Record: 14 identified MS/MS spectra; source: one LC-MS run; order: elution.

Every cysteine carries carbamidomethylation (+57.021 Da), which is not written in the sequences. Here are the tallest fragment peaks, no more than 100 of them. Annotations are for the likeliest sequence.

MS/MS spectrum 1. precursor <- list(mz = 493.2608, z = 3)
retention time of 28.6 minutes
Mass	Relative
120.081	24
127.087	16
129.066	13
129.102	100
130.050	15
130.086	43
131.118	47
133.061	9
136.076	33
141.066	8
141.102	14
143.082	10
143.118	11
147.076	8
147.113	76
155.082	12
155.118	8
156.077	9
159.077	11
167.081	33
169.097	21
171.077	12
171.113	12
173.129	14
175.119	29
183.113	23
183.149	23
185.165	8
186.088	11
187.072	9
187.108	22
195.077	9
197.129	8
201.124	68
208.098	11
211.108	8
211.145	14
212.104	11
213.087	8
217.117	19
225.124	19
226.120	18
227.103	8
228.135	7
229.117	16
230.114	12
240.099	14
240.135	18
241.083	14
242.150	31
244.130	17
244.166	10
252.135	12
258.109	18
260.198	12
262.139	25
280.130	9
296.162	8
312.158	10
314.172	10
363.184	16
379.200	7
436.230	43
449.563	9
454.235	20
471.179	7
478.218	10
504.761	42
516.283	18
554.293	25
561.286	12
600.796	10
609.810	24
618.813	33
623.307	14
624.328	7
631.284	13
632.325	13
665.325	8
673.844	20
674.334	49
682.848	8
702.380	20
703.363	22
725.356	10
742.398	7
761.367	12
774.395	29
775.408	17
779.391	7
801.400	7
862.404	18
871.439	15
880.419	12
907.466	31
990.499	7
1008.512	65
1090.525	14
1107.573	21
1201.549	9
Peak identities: y1-H2O = 129.102, y1-NH3 = 130.086, immonium Y = 136.076, y1 = 147.113, TGA-H2O internal = 212.104, b2-NH3 = 225.124, TGA internal = 230.114, b2 = 242.150, y2-H2O = 244.130, y2 = 262.139, y5 2+ = 312.158, y3 = 363.184, y8 2+ = 454.235, y9 2+ = 504.761, y10 2+ = 554.293, y11-H2O 2+ = 609.810, y11 2+ = 618.813, y5 = 623.307, y12-H2O 2+ = 673.844, y12-NH3 2+ = 674.334, y12 2+ = 682.848, y6 = 779.391, y8 = 907.466, y9-H2O = 990.499, y9 = 1008.512, y10 = 1107.573
Proposed sequence: IQEVTGARPYTDK
Reliability: 99%
Error: +2.2 ppm; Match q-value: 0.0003; Precursor neutral mass: 1476.761 Da; Order taken from the database: G6-A7, P9-Y10

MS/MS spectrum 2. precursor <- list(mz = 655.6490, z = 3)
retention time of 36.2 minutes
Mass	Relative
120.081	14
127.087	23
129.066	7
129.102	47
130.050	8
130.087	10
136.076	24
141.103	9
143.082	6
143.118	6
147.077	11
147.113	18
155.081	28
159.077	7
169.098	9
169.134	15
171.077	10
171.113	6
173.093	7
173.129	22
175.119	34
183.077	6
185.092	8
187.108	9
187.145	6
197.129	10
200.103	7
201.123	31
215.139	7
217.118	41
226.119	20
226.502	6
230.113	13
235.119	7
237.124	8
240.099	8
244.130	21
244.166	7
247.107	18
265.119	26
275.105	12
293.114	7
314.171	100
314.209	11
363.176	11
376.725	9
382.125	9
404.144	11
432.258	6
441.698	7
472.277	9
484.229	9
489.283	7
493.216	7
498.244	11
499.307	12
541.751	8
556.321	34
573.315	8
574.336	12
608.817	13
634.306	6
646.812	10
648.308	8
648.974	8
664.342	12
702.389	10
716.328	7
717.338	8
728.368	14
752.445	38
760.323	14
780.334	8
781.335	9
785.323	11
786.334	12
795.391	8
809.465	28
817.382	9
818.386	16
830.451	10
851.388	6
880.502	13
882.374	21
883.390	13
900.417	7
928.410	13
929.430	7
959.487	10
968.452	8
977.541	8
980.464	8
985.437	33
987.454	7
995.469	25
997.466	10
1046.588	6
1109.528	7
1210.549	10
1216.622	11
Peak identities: immonium Y = 136.076, y1 = 175.119, a2 = 265.119, b2-H2O = 275.105, b2 = 293.114, b3-H2O = 404.144, y3 = 432.258, y5-H2O = 556.321, y5 = 574.336, y11 2+ = 608.817, y12-NH3 2+ = 664.342, y6 = 702.389, y13-NH3 2+ = 728.368, y7 = 830.451, y8 = 959.487, y11 = 1216.622
Proposed sequence: EYEAQQGSLEQQAAEKR
Reliability: 99%
Error: +0.8 ppm; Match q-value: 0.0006; Precursor neutral mass: 1963.925 Da; Order taken from the database: E1-Y2, E3-Q6, G7-L9, E15-K16

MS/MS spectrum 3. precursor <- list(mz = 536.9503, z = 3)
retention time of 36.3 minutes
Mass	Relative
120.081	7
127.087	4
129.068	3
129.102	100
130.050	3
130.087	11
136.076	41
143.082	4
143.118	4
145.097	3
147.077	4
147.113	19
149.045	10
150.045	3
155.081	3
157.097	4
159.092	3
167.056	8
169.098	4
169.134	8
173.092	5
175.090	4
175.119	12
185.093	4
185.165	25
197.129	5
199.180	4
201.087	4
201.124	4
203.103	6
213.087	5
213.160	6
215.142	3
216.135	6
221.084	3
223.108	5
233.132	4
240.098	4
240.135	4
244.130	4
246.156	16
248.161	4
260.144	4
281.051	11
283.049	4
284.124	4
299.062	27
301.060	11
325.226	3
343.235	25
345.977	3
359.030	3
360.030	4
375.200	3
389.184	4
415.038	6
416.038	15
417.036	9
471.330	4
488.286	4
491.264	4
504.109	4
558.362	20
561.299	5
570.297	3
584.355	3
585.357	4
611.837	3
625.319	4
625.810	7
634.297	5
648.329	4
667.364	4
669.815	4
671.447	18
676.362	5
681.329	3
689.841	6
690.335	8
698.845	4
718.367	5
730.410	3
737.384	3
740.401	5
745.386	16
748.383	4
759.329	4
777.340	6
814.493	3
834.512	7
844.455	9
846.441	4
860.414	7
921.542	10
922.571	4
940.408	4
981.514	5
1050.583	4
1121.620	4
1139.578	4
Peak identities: y1 = 175.119, a2 = 185.165, b2 = 213.160, y2 = 246.156, y3 = 375.200, y4 = 488.286, y8 2+ = 491.264, y10-H2O 2+ = 561.299, y10 2+ = 570.297, y11-H2O 2+ = 625.319, y11-NH3 2+ = 625.810, y12-H2O 2+ = 689.841, y12-NH3 2+ = 690.335, y12 2+ = 698.845, y6 = 730.410, y13 2+ = 748.383, y7 = 844.455, y8 = 981.514, y10 = 1139.578
Proposed sequence: IVEQGTHNELIEAR
Reliability: 99%
Error: +1.5 ppm; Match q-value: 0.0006; Precursor neutral mass: 1607.829 Da; Order taken from the database: E3-Q4, G5-T6, E9-L10

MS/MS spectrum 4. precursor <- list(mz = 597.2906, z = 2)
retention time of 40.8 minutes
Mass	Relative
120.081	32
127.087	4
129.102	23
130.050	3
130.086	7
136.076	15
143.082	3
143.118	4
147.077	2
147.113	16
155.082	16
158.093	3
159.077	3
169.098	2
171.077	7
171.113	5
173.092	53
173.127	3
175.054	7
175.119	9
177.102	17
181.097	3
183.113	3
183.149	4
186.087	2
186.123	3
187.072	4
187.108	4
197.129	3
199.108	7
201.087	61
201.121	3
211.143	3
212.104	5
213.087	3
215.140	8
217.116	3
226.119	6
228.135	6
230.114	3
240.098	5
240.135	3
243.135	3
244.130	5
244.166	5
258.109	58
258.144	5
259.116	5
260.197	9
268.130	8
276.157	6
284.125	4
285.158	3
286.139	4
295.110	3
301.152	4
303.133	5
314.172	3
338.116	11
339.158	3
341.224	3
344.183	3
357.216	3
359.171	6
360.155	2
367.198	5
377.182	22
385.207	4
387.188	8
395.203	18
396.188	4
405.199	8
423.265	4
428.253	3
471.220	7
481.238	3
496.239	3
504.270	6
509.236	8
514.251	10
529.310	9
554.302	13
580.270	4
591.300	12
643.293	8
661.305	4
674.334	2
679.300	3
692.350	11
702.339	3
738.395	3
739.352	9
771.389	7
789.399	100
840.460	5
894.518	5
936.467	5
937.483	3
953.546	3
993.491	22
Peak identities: immonium F = 120.081, y1-H2O = 129.102, y1-NH3 = 130.086, y1 = 147.113, EG-CO internal = 159.077, SV-H2O internal = 169.098, PT-CO internal = 171.113, a2 = 173.092, PT-H2O internal = 181.097, EG internal = 187.072, SV internal = 187.108, PT internal = 199.108, b2 = 201.087, a3 = 230.114, b3-H2O = 240.098, b3 = 258.109, y2-H2O = 258.144, PTS-H2O internal = 268.130, y2 = 276.157, PTS internal = 286.139, PTSV internal = 385.207, y3-H2O = 387.188, y7 2+ = 395.203, y3 = 405.199, y4 = 504.270, PTSVE internal = 514.251, y5 = 591.300, PTSVEE internal = 643.293, y6-H2O = 674.334, y6 = 692.350, y7-H2O = 771.389, y7 = 789.399, y8 = 936.467, y9 = 993.491
Proposed sequence: AEGFPTSVEEK
Reliability: 99%
Error: +4.6 ppm; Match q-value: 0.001; Protein match: Mitochondrial import receptor subunit tom20 (TOM20, A0ABP0E1E2); Precursor neutral mass: 1192.567 Da; Order taken from the database: A1-E2

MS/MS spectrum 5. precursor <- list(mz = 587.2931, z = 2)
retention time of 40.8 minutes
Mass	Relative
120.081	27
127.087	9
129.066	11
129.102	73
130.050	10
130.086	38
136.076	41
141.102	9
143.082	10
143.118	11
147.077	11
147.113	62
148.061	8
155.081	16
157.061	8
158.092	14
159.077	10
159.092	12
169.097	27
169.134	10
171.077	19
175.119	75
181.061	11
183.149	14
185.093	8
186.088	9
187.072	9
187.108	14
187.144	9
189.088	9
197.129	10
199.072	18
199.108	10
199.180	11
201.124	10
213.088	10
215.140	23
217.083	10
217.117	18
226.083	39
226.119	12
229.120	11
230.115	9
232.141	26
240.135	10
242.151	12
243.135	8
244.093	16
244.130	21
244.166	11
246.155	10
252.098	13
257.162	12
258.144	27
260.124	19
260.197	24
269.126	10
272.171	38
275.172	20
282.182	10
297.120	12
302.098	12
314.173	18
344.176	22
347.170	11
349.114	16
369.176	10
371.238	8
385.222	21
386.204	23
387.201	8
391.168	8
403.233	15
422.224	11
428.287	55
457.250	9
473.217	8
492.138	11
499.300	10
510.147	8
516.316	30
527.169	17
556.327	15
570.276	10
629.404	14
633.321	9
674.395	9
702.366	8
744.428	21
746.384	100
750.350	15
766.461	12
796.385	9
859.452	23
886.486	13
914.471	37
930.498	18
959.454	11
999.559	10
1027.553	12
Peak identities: y1-H2O = 129.102, y1-NH3 = 130.086, y1 = 147.113, b2-H2O = 226.083, b2 = 244.093, y2-H2O = 257.162, y2-NH3 = 258.144, y2 = 275.172, b3-H2O = 297.120, ADD internal = 302.098, y3-H2O = 385.222, y3-NH3 = 386.204, y3 = 403.233, y4 = 516.316, b5-H2O = 527.169, y5 = 629.404, y6 = 744.428, y7 = 859.452, y8 = 930.498
Proposed sequence: ENADDLLQQK
Reliability: 99%
Error: +3.7 ppm; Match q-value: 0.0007; Protein match: serine--tRNA ligase (SES1, A0ABP0AYE0); Precursor neutral mass: 1172.572 Da; Order taken from the database: E1-N2

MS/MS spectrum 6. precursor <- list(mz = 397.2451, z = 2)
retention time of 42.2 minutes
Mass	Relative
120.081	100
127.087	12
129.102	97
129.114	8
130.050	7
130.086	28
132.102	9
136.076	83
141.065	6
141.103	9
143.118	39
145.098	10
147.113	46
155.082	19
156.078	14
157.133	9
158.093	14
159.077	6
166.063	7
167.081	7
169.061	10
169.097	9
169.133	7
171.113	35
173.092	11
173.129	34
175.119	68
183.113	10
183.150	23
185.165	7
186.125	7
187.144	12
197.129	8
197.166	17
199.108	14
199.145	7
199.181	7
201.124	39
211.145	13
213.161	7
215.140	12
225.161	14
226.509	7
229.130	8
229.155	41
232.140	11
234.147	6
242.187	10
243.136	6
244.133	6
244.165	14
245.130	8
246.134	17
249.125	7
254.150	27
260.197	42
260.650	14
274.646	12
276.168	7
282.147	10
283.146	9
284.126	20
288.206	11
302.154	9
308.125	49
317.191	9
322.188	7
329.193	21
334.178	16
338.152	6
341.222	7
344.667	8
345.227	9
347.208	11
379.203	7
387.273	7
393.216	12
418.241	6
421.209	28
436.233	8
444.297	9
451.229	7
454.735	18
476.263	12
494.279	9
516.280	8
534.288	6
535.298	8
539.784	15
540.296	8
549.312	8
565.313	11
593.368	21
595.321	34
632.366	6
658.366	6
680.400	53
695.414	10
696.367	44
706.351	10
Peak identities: y1-H2O = 129.102, y1-NH3 = 130.086, immonium Y = 136.076, y1 = 147.113, a2 = 173.129, b2-H2O = 183.113, b2 = 201.124, y2-H2O = 242.187, y2 = 260.197, SGY internal = 308.125, GYI internal = 334.178, a4 = 393.216, b4 = 421.209, b5-H2O = 516.280, b5 = 534.288, y5 = 593.368, y6 = 680.400
Proposed sequence: LSGYIIK
Reliability: 95%
Error: +1.4 ppm; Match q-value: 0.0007; Precursor neutral mass: 792.476 Da; Order taken from the database: G3-Y4

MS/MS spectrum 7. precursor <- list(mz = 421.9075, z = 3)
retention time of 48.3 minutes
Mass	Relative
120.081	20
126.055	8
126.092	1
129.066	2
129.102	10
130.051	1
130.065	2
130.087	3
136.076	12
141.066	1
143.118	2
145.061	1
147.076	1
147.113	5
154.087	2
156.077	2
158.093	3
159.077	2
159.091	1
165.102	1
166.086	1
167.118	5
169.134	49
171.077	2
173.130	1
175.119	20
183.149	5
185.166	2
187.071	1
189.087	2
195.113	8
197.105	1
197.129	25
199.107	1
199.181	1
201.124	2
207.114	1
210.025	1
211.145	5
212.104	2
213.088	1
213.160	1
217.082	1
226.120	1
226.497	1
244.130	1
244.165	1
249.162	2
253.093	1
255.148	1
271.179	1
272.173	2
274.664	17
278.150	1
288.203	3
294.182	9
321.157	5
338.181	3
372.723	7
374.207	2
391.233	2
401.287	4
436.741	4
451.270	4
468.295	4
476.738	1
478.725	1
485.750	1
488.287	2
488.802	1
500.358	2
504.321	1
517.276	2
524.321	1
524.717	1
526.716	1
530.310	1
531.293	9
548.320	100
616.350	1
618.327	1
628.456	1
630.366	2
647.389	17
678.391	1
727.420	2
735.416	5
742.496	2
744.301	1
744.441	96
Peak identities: immonium F = 120.081, y1-NH3 = 158.093, y1 = 175.119, a2 = 189.087, b2 = 217.082, y2-NH3 = 271.179, y2 = 288.203, y3 = 401.287, y8 2+ = 488.802, y4 = 500.358, y9 2+ = 524.321, y5 = 628.456, y6 = 742.496
Proposed sequence: TDASFNKVILR
Reliability: 90%
Error: +1.9 ppm; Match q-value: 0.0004; Protein match: Large ribosomal subunit protein uL15/eL18 domain-containing protein (SEUCBS140593_000317, A0ABP0ANU4); Precursor neutral mass: 1262.701 Da; Order taken from the database: T1-D2, S4-F5

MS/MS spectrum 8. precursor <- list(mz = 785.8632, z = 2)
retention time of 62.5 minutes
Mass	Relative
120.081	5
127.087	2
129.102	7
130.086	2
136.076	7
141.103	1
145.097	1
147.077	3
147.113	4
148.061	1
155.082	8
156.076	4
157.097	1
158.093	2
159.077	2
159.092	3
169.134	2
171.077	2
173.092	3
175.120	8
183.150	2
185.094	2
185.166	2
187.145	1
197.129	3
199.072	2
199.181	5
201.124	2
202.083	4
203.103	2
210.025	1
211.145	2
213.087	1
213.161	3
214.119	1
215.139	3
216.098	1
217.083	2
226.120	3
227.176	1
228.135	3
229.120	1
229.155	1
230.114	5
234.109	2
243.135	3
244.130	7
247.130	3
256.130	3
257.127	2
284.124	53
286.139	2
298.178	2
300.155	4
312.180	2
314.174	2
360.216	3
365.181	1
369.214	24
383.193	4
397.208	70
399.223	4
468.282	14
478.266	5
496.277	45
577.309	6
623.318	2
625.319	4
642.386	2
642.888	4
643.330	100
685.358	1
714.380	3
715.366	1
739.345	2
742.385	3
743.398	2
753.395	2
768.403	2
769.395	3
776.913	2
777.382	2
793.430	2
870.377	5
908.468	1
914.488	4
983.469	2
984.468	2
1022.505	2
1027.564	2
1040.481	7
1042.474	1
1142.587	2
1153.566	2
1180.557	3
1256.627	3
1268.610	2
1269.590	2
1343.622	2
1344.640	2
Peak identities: immonium Y = 136.076, y1-NH3 = 158.093, y1 = 175.120, b2 = 202.083, y6 = 739.345, y7 = 870.377, y8 = 983.469, y8 isotope = 984.468, y9 = 1040.481, y10 = 1153.566, y11 = 1268.610
Proposed sequence: SNTDLGIMQDAYSR
Reliability: 90%
Error: +1.6 ppm; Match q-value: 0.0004; Protein match: Class E vacuolar protein-sorting machinery protein HSE1 (HSE1, A0ABP0DA18); Precursor neutral mass: 1569.712 Da; Order taken from the database: S1-N2, Q9-S13

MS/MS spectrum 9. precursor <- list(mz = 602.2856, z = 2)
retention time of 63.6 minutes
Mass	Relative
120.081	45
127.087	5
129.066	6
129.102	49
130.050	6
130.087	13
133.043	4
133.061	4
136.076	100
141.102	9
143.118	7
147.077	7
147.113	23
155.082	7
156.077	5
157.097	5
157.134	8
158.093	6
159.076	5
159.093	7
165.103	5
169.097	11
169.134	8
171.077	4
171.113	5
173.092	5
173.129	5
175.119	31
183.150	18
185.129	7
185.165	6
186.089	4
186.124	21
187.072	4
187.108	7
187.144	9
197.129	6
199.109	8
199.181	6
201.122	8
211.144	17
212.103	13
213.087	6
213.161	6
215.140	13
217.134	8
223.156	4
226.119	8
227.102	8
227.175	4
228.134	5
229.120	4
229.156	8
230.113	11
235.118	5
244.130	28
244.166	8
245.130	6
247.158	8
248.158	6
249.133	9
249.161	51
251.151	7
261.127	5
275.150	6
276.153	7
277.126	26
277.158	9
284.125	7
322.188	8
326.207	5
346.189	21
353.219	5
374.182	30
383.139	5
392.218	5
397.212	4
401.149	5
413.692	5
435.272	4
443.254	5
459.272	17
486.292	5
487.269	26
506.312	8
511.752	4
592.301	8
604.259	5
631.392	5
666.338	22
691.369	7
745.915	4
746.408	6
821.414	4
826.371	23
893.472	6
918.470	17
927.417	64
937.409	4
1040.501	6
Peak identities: immonium F = 120.081, immonium C(cam) = 133.043, immonium Y = 136.076, y1-NH3 = 158.093, y1 = 175.119, a2 = 249.161, b2 = 277.158, y2 = 322.188, y6 2+ = 413.692, y3 = 435.272, y4 = 506.312, y8-H2O 2+ = 511.752, y5 = 666.338, y6 = 826.371, y7 = 927.417, y8 = 1040.501
Proposed sequence: YLTCCAIFR
Reliability: 99%
Error: -0.8 ppm; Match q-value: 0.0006; Precursor neutral mass: 1202.557 Da; Order taken from the database: none

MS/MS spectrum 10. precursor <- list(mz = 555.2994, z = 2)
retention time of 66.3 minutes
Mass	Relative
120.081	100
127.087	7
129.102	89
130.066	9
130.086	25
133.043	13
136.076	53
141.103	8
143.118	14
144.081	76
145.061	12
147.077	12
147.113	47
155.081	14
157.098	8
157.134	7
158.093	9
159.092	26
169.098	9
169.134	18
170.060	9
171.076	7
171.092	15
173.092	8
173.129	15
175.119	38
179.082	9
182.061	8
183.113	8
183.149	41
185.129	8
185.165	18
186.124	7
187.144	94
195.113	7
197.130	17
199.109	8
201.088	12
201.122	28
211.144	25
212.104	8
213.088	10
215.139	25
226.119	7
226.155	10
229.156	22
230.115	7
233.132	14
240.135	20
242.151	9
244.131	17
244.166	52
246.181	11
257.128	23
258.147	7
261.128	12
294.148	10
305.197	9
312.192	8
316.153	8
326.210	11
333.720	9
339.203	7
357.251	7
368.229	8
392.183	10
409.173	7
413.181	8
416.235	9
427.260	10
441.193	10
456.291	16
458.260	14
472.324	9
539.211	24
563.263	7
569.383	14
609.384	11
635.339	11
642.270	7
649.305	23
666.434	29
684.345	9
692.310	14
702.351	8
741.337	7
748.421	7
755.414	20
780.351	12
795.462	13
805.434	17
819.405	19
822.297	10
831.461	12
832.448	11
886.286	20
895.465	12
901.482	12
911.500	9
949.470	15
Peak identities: y1-H2O = 129.102, y1-NH3 = 130.086, immonium Y = 136.076, y1 = 147.113, a2 = 187.144, b2-H2O = 197.130, b2 = 215.139, y2-H2O = 226.155, y2 = 244.166, y3 = 357.251, LYD internal = 392.183, y5 = 635.339, y6 = 748.421, y7-CH4SO = 831.461, y7 = 895.465
Proposed sequence: TLM(+15.99)LYDIPK
Reliability: 99%
Error: +0.4 ppm; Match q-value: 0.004; Precursor neutral mass: 1108.584 Da; Order taken from the database: T1-L2, Y5-D6

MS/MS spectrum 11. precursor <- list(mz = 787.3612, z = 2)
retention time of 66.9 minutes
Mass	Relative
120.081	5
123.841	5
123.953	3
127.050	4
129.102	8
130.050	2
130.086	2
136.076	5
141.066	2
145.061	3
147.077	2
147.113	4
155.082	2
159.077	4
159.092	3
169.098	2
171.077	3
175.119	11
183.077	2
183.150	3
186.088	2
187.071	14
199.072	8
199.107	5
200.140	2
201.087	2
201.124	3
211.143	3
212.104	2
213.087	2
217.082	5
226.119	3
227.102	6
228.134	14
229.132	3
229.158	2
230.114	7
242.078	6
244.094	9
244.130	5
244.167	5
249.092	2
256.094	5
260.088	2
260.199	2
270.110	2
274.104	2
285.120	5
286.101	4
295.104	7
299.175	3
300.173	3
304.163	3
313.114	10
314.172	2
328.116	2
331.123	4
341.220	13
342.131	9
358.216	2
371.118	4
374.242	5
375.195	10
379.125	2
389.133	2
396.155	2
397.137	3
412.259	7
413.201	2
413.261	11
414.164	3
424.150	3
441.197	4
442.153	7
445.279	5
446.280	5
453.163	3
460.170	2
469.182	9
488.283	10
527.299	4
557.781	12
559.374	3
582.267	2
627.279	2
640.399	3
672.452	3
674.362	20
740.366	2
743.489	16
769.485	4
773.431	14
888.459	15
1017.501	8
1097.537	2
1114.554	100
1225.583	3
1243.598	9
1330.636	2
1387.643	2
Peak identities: GS-H2O internal = 127.050, GS internal = 145.061, a2 = 159.077, immonium W = 159.092, y1 = 175.119, AE-H2O internal = 183.077, b2 = 187.071, SE-H2O internal = 199.072, EP-CO internal = 199.107, AE internal = 201.087, SE internal = 217.082, EP internal = 227.102, DGS-H2O internal = 242.078, b3 = 244.094, GSE-H2O internal = 256.094, DGS internal = 260.088, GSE internal = 274.104, WL internal = 300.173, y2 = 304.163, b4-H2O = 313.114, LAE internal = 314.172, b4 = 331.123, PED internal = 342.131, y3 = 375.195, DGSE internal = 389.133, PEDV internal = 441.197, b5-H2O = 442.153, b5 = 460.170, y4 = 488.283, y9 2+ = 557.781, PEDVW internal = 627.279, y5 = 674.362, PEDVWL internal = 740.366, y6 = 773.431, y7 = 888.459, y8 = 1017.501, y9-NH3 = 1097.537, y9 = 1114.554, y10-H2O = 1225.583, y10 = 1243.598, y11 = 1330.636, y12 = 1387.643
Proposed sequence: ADGSEPEDVWLAER
Reliability: 99%
Error: +1.4 ppm; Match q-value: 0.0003; Protein match: DUF5672 domain-containing protein (SEPCBS119000_000869, A0ABP0D7L5); Precursor neutral mass: 1572.708 Da; Order taken from the database: A1-D2

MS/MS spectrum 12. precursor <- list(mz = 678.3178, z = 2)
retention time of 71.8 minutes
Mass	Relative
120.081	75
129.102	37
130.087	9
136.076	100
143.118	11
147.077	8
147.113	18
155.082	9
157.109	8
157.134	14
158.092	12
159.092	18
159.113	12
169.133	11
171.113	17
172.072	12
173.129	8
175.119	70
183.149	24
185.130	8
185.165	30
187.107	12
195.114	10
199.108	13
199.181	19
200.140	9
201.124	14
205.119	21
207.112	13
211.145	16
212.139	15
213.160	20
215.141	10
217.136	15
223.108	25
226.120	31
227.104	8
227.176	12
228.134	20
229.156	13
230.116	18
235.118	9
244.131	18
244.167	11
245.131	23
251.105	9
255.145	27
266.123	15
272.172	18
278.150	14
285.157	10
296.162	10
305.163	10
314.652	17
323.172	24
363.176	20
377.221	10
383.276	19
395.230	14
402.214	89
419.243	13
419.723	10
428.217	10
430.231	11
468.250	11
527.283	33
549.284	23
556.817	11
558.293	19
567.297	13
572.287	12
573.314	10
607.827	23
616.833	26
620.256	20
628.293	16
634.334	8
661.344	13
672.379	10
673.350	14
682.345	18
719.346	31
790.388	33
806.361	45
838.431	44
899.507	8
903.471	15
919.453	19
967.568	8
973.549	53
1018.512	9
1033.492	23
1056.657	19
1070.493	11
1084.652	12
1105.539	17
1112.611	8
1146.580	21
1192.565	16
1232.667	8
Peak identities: immonium F = 120.081, immonium Y = 136.076, y1-H2O = 157.109, y1-NH3 = 158.092, y1 = 175.119, a2 = 223.108, b2 = 251.105, y4 = 572.287, y5 = 719.346, y6 = 790.388, y7 = 903.471, y8 = 1018.512, y9 = 1105.539, y10 = 1192.565
Proposed sequence: YSSDLAFAYYR
Reliability: 99%
Error: +1.2 ppm; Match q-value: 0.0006; Precursor neutral mass: 1354.621 Da; Order taken from the database: A8-Y10

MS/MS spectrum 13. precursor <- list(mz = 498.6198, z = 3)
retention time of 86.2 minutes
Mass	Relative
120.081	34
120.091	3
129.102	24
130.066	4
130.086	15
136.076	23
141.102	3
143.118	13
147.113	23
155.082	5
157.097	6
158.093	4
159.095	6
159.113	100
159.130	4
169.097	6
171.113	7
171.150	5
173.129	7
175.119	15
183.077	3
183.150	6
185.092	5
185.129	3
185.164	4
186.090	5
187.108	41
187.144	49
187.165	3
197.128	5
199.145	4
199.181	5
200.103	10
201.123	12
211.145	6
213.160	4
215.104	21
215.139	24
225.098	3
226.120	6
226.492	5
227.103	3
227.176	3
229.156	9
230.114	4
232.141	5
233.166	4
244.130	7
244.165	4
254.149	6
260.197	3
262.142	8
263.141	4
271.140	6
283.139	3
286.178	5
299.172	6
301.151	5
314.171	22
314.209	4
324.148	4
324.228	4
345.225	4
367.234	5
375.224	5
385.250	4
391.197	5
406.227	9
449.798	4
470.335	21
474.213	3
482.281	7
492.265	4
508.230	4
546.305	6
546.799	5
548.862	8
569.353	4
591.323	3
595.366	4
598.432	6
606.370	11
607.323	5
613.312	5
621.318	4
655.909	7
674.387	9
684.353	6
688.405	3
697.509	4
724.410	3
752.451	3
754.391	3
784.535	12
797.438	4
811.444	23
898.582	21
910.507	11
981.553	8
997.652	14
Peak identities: y1-NH3 = 158.093, a2 = 173.129, y1 = 175.119, b2 = 201.123, y2 = 232.141, b3 = 314.209, y3 = 345.225, b4-H2O = 367.234, b4 = 385.250, y7 2+ = 406.227, y4 = 482.281, y10-H2O 2+ = 546.305, y10-NH3 2+ = 546.799, y5 = 595.366, y6 = 724.410, y7 = 811.444, y8 = 910.507, y9 = 981.553
Proposed sequence: SLIAQAVSELHLGR
Reliability: 90%
Error: +0.9 ppm; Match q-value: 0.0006; Protein match: Coatomer subunit epsilon (SEUCBS140593_003705, A0ABP0BH19); Precursor neutral mass: 1492.838 Da; Order taken from the database: S1-L2

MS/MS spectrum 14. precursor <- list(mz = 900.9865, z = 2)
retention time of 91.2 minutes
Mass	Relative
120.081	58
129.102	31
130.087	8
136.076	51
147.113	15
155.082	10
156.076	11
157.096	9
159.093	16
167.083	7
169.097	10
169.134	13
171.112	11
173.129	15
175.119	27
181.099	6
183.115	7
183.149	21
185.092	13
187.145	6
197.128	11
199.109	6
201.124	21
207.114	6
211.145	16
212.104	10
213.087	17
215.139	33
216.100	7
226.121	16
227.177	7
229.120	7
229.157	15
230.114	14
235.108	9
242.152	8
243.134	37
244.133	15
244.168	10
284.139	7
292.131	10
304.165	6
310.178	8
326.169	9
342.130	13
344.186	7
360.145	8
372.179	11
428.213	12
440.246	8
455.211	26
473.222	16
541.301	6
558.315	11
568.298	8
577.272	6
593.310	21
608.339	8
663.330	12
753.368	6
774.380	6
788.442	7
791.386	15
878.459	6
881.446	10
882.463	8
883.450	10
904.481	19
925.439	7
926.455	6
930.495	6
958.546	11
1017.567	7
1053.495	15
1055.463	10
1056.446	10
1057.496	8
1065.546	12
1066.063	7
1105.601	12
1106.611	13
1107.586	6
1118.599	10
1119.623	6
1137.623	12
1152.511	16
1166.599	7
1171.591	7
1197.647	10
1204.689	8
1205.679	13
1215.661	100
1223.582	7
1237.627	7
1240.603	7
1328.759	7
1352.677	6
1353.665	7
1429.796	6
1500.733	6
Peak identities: y1-H2O = 129.102, y1-NH3 = 130.087, y1 = 147.113, a2 = 215.139, b2 = 243.134, a3 = 344.186, b3 = 372.179, b4-H2O = 455.211, b4 = 473.222, b5-H2O = 568.298, y11 2+ = 608.339, y6 = 663.330, y7 = 791.386, y8 = 904.481, y9 = 1017.567, y10 = 1118.599, y11-H2O = 1197.647, y11 = 1215.661, y12 = 1328.759, y13 = 1429.796
Proposed sequence: LEETLPTILQNVESSK
Reliability: 99%
Error: +3.8 ppm; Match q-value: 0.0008; Precursor neutral mass: 1799.958 Da; Order taken from the database: L1-E2, N11-S15

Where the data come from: Origin (species): Sporothrix sp. Digestion enzyme: trypsin. Instrument = Orbitrap Exploris 480; fragmentation = HCD.